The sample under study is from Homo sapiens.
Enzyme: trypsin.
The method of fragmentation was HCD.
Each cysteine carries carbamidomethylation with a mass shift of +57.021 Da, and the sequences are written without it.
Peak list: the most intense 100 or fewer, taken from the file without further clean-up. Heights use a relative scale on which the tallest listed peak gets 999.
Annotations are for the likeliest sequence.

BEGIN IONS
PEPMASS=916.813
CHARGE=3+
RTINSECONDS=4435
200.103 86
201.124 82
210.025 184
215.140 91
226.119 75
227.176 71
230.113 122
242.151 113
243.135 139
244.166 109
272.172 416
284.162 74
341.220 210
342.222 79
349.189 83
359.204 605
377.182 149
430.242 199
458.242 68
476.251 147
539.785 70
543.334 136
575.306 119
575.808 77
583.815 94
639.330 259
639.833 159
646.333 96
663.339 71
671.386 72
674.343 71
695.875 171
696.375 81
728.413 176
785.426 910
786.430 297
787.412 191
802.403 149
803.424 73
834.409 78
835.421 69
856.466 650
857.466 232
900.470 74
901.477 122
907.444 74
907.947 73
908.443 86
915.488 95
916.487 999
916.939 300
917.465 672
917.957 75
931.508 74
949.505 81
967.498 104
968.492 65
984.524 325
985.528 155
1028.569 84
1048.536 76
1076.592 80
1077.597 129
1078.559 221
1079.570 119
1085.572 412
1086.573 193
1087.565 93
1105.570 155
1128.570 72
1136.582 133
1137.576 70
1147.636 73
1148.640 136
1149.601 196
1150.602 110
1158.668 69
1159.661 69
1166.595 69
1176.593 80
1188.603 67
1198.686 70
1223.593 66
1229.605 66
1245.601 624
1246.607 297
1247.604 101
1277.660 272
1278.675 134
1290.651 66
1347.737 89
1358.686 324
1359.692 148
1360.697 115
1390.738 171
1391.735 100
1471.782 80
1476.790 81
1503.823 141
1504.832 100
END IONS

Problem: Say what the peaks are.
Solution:
mz,ion
272.172,y2
359.204,y3
430.242,y4
543.334,y5
671.386,y6
728.413,y7
785.426,y8
856.466,y9
984.524,y10
1085.572,y11
1245.601,y12
1358.686,y13
1471.782,y14
900.470,y17 2+
230.113,b3
377.182,b4
476.251,b5
949.505,b9
1078.559,b10
539.785,b10 2+
1149.601,b11
575.306,b11 2+
1277.660,b12
639.330,b12 2+
1390.738,b13
695.875,b13 2+
1503.823,b14
967.498,y10-NH3
1128.570,y21-NH3 2+
458.242,b5-H2O
931.508,b9-H2O
349.189,a4
200.103,internal-AQ
227.176,internal-LL
242.151,internal-QL
575.808,b11 2+ isotope
639.833,b12 2+ isotope
696.375,b13 2+ isotope
786.430,y8 isotope
857.466,y9 isotope
985.528,y10 isotope
1079.570,b10 isotope
1086.573,y11 isotope
1150.602,b11 isotope
1246.607,y12 isotope
1247.604,y12 2nd isotope
1359.692,y13 isotope
1360.697,y13 2nd isotope
1391.735,b13 isotope
1504.832,b14 isotope

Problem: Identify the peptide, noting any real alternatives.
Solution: TAGFVKPFTEAQLLCTQAGGQLASPR
Assignment confidence: 99%